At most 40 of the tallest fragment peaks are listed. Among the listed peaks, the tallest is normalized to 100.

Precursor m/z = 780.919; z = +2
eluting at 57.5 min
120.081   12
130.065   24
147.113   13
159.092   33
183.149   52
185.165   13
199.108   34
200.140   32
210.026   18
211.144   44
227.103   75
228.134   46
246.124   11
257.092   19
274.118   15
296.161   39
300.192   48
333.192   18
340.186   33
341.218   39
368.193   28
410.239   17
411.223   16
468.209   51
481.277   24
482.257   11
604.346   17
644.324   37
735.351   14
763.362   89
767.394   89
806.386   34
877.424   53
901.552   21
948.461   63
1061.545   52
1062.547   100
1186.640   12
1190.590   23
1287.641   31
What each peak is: y3 +PLA (300.192); y8 (767.394); y11 +PPT (1062.547); b2 +NL (228.134); b3 +L (341.218); b4-H2O (410.239); b4-NH3 (411.223); b5-H2O (481.277); b5-NH3 (482.257); a2 (200.140); PPT internal (296.161); PPSAD internal (468.209)
Proposed sequence: NLLSAPPTPPSADPLA
Est. probability: 0.90
Modified residues: none; Elemental formula: C70H113N17O23; Backbone bonds with an ion: 5 of 15; From protein: Sll1757 protein (sll1757, P73652); Protein positions: 277-292; Organism: Synechocystis sp.; Observed mass: 1559.823 Da; Order taken from the database: N1-L2, S4-A5, P6-T8, P9-D13, P14-A16
Likely also present: WSPELAAAC(cam)ELWK (2+), giving y1 (147.113); b2 (274.118); y2 (333.192); y5 (735.351); y6 (806.386); y7 (877.424); y8 (948.461); y9 (1061.545); y10 (1190.590); y11 (1287.641)

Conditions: The biological source of the sample is Synechocystis sp. PCC 6803 substr. GT-I. Experimental condition: strain: PCC 6803 substrain GT-I; material: cells; medium: BG-11; setting: turbidostat photobioreactor, artificial day-night light regime, 7% CO2. Digestion was done with trypsin. Acquisition details: instrument Q Exactive HF, fragmentation HCD.